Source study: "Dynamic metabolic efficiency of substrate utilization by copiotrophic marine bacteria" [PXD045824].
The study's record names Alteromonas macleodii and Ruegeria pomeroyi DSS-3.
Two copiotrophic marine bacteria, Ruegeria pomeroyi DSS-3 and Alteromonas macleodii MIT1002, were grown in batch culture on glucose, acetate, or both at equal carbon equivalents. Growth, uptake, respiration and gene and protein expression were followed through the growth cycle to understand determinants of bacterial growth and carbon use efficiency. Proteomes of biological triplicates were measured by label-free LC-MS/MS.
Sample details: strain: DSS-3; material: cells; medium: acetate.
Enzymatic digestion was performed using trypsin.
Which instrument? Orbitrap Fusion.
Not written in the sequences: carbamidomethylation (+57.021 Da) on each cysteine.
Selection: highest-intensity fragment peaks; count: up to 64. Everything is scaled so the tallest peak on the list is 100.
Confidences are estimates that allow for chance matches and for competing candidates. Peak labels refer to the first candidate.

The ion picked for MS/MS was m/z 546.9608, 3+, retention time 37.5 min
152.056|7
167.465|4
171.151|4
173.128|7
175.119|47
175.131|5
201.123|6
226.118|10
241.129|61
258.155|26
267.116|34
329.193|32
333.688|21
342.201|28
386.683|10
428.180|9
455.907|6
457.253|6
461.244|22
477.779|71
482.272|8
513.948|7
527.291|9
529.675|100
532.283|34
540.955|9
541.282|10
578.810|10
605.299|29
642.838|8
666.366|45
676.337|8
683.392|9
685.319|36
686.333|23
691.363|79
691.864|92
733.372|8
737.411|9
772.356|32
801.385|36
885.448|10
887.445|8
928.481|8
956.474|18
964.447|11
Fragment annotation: 173.13 [SL-CO internal] | 175.12 [y(1)] | 201.12 [SL internal] | 226.12 [PQ internal] | 241.13 [b(2)-NH3] | 258.16 [b(2)] | 329.19 [y(3)] | 333.69 [y(6)-NH3^2] | 342.20 [y(6)^2] | 386.68 [b(7)^2] | 428.18 [PQSD internal] | 461.24 [y(13)^3] | 477.78 [y(9)^2] | 540.96 [prec-H2O^3] | 541.28 [prec-NH3^3] | 578.81 [y(11)^2] | 642.84 [y(12)^2] | 666.37 [y(6)-NH3] | 683.39 [y(6)] | 685.32 [b(6)] | 691.36 [y(13)^2] | 691.86 [y(13)^2 isotope] | 737.41 [y(7)-NH3] | 772.36 [b(7)] | 885.45 [b(8)] | 928.48 [a(9)] | 956.47 [b(9)]
Candidates:
#1 TRPQSDSLAPTRPGR (confidence 0.99)
Mods: none
Monoisotopic mass: 1637.8598 Da
Precursor mass error: +0.5 ppm
Bond coverage: 9 of 14
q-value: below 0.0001
Protein: ABC transporter, permease protein (SPO3815, Q5LLV6)
Protein positions: 450-464
Species: Ruegeria pomeroyi
Observed mass: 1637.861 Da
Residues whose order the peaks leave open: T1-R2, S5-D6, P10-R12, P13-G14